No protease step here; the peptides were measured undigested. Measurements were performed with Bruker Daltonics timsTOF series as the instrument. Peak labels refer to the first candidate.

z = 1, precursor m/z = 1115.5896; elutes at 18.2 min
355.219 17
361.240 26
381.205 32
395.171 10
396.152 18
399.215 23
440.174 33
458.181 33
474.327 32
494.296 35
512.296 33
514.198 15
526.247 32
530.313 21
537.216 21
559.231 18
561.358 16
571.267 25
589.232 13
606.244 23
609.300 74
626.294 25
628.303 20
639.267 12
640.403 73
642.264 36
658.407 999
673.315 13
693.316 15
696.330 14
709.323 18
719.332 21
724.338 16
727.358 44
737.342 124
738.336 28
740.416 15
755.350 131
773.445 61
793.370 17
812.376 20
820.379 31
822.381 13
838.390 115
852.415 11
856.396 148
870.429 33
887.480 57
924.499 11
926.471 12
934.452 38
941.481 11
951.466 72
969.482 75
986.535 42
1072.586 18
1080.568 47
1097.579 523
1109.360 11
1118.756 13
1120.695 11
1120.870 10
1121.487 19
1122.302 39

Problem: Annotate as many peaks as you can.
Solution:
ion	m/z
y3	361.240
int(PSLT)	399.215
b4	458.181
y4	474.327
int(PSLTI)	512.296
b5-H2O	537.216
y5	561.358
y6-H2O	640.403
b6	642.264
y6	658.407
a7	727.358
b7-H2O	737.342
b7-NH3	738.336
b7	755.350
y7	773.445
b8-H2O	838.390
b8	856.396
y8-NH3	870.429
y8	887.480
a9	941.481
b9-H2O	951.466
b9	969.482
y9	986.535
parent-H2O	1097.579

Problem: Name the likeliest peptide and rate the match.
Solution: EVNDPSLTIK
Confidence: 99%

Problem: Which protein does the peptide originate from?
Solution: Cytochrome c oxidase subunit 2 (MT-CO2, P00403), residues 89 to 98.